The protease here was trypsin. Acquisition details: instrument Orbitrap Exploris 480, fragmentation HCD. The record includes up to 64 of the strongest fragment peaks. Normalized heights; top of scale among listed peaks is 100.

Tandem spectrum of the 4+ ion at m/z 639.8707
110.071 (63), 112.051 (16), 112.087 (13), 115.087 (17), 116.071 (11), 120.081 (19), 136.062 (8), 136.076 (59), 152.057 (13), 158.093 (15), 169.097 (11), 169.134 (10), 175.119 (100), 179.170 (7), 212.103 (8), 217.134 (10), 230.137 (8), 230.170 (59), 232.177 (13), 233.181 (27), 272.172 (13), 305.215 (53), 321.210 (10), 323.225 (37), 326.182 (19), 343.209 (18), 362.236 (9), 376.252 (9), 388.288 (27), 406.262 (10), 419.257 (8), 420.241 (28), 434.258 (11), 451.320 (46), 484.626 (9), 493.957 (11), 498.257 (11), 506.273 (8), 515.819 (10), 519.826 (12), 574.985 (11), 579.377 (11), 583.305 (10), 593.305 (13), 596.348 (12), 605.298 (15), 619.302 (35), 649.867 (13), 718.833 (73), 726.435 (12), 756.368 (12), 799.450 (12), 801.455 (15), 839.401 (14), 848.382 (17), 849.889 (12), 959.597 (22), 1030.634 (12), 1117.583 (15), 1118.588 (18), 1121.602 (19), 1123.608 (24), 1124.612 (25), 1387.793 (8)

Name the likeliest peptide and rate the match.
(+304.21)-EK(+304.21)TAMEVEAPSK(+304.21)PAR [high]

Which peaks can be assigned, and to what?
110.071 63 ?
112.051 16 ?
112.087 13 imm(R-NH3)
115.087 17 ?
116.071 11 ?
120.081 19 ?
136.062 8 ?
136.076 59 ?
152.057 13 ?
158.093 15 y1-NH3
169.097 11 ?
169.134 10 ?
175.119 100 y1
179.170 7 ?
212.103 8 ?
217.134 10 ?
230.137 8 ?
230.170 59 ?
232.177 13 ?
233.181 27 ?
272.172 13 ?
305.215 53 cleaved tag
321.210 10 ?
323.225 37 ?
326.182 19 y3-NH3
343.209 18 y3
362.236 9 ?
376.252 9 ?
388.288 27 ?
406.262 10 a1
419.257 8 ?
420.241 28 ?
434.258 11 b1
451.320 46 ?
484.626 9 ?
493.957 11 ?
498.257 11 ?
506.273 8 ?
515.819 10 y7++
519.826 12 b4++
574.985 11 ?
579.377 11 ?
583.305 10 ?
593.305 13 ?
596.348 12 ?
605.298 15 ?
619.302 35 ?
649.867 13 b6++
718.833 73 ?
726.435 12 ?
756.368 12 ?
799.450 12 ?
801.455 15 ?
839.401 14 ?
848.382 17 ?
849.889 12 ?
959.597 22 y6
1030.634 12 y7
1117.583 15 ?
1118.588 18 ?
1121.602 19 ?
1123.608 24 ?
1124.612 25 ?
1387.793 8 y10